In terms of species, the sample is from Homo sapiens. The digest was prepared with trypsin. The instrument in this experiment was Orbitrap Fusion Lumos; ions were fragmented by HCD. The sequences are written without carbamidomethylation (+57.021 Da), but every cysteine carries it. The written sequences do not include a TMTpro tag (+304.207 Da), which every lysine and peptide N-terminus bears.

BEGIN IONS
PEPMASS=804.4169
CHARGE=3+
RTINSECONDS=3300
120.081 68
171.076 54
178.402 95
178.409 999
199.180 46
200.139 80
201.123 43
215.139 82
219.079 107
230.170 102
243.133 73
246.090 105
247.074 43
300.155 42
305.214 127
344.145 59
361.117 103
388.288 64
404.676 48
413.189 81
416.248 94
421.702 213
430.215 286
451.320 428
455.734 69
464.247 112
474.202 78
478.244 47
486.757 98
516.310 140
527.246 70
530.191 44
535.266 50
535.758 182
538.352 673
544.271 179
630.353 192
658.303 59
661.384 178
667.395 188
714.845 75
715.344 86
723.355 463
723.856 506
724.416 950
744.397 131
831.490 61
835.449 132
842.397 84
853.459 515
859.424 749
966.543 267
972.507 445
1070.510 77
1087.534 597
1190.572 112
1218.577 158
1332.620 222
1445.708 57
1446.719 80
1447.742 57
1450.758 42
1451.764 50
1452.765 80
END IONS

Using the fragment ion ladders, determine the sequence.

The uncharged mass of the precursor at m/z 804.4169 (3+) is 2410.229 Da.

Take water plus a proton (19.018) as the start and read the y series from the C-terminus:
y1 451.320: +432.302 = K(+304.21)
y2 538.352: +87.032 = S
y3 667.395: +129.043 = E
y4 724.416: +57.021 = G
y5 853.459: +129.043 = E
y6 966.543: +113.084 = L/I
Between the last y ion and the whole peptide (MH+): 1444.69 = a gap that this step does not resolve

For the b series, read from the N-terminus and start from a proton (1.007):
b2 516.310: +515.303 = a mass that would fit N + P, after taking off the terminal +304.21
b3 630.353: +114.043 = N
b4 744.397: +114.044 = N
b5 859.424: +115.027 = D
b6 972.507: +113.083 = L/I
b7 1087.534: +115.027 = D
b8 1218.577: +131.043 = M
b9 1332.620: +114.043 = N
b10 1445.708: +113.088 = L/I

Partial sequence: [515.303]NNDLDMNLLEGESK. Any L could be I.

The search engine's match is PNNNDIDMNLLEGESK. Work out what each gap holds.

- [+304.2071]-PN: calculated 515.303, observed 515.303
Calculated mass 2410.230 Da; observed 2410.229 Da.

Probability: 99%
Marked peaks: 215.139 is internal-LE-CO, 219.079 is internal-DM-CO, 243.133 is internal-LE, 246.090 is internal-MN, 247.074 is internal-DM, 300.155 is internal-LEG, 305.214 is whole tag, 344.145 is internal-DID, 361.117 is internal-DMN, 451.320 is y(1), 474.202 is internal-IDMN, 516.310 is b(2), 538.352 is y(2), 630.353 is b(3), 667.395 is y(3), 724.416 is y(4), 744.397 is b(4), 835.449 is y(5)-H2O, 842.397 is b(5)-NH3, 853.459 is y(5), 859.424 is b(5), 966.543 is y(6), 972.507 is b(6), 1070.510 is b(7)-NH3, 1087.534 is b(7), 1218.577 is b(8), 1332.620 is b(9), 1445.708 is b(10), 1446.719 is b(10) iso1